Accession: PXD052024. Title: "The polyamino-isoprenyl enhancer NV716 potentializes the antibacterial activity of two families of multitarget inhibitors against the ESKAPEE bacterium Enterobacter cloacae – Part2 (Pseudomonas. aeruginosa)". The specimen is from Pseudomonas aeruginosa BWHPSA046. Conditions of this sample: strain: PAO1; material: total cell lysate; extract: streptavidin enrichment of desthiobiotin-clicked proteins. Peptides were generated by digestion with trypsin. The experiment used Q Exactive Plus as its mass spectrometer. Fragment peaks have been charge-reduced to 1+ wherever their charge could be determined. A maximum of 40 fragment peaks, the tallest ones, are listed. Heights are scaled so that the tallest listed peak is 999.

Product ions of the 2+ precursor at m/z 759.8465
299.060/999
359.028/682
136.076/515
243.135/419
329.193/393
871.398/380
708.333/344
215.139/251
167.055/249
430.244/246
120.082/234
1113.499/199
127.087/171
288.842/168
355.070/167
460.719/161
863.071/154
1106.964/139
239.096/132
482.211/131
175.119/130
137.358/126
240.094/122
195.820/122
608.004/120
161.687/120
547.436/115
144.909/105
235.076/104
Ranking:
- ELYNQYYDTPGR (confident, 99%)
Mods: none | Formula: C68H95N17O23 | Theoretical neutral mass: 1517.6787 Da | Matched intensity: 40% | Bonds covered: 7 of 11 | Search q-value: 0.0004 | Order not shown by the fragments: E1-L2, N4-Q5, Y7-D8, P10-G11
Peak labels: 136.08 is Imm-Y, 175.12 is y1, 215.14 is a2, 243.14 is b2, 329.19 is y3, 430.24 is y4, 708.33 is y6, 871.40 is y7, 1113.50 is y9